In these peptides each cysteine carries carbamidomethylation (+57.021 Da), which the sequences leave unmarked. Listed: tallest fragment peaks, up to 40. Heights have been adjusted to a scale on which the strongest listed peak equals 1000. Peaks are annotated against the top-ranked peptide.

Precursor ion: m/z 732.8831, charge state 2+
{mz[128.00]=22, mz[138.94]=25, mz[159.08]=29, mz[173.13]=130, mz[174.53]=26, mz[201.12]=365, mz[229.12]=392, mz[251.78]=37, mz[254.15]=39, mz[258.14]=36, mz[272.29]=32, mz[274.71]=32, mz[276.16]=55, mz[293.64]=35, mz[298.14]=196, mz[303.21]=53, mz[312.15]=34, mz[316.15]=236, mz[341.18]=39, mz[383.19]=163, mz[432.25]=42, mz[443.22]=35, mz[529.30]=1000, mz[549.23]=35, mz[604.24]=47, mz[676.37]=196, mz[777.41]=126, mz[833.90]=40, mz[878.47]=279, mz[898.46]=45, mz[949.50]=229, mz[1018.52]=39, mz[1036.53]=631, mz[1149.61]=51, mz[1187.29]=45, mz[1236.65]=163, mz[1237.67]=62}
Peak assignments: y2 at 276.16 | y4 at 432.25 | y5 at 529.30 | y6 at 676.37 | y7 at 777.41 | y8 at 878.47 | y9 at 949.50 | y10 at 1036.53 | y11 at 1149.61 | y12 at 1236.65 | b2 at 229.12 | b3 at 316.15 | y2-H2O at 258.14 | y10-H2O at 1018.52 | b3-H2O at 298.14 | a2 at 201.12 | internal SA at 159.08 | internal PGV at 254.15 | internal PGVE at 383.19
Suggested sequence: VESLSATTFPGVEK
Confidence in the match: 99%
Modified residues: none
Monoisotopic mass: 1463.7508 Da
Intensity explained: 85%
Bond coverage: 10 of 13
Measured neutral mass: 1463.752 Da

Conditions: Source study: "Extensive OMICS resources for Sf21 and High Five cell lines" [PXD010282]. Organisms in this study: Spodoptera frugiperda and Trichoplusia ni. Recorded for this sample: strain: High Five; material: cells; extract: tryptic peptides, high pH reversed-phase prefractionated; method: MaxQuant Andromeda peak list, HCD FTMS. Proteolysis: trypsin. Fragments with a clear isotope pattern were recalculated as singly charged ions.